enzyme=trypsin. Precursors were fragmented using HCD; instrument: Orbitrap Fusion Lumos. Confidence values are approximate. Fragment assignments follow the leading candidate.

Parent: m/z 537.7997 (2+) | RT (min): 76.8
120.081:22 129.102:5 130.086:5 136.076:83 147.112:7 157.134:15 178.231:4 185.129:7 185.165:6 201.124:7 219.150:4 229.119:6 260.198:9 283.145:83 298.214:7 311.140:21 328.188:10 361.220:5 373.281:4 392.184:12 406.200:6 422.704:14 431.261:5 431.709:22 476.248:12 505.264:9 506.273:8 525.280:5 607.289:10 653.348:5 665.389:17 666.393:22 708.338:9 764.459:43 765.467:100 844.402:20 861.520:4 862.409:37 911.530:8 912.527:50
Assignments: F immonium = 120.081, y1-H2O = 129.102, y1-NH3 = 130.086, Y immonium = 136.076, y1 = 147.112, internal VE-CO = 201.124, internal VE = 229.119, y2 = 260.198, a2 = 283.145, b2 = 311.140, y3 = 373.281, internal VEY = 392.184, internal EYL = 406.200, internal VEYL = 505.264, y5 = 665.389, y6 = 764.459, y7 = 911.530
ID: YFVEYLIK - 0.99
Mods: none
Precursor error: +4.8 ppm
Share of listed intensity explained: 48%
Specificity: one end was not made by the enzyme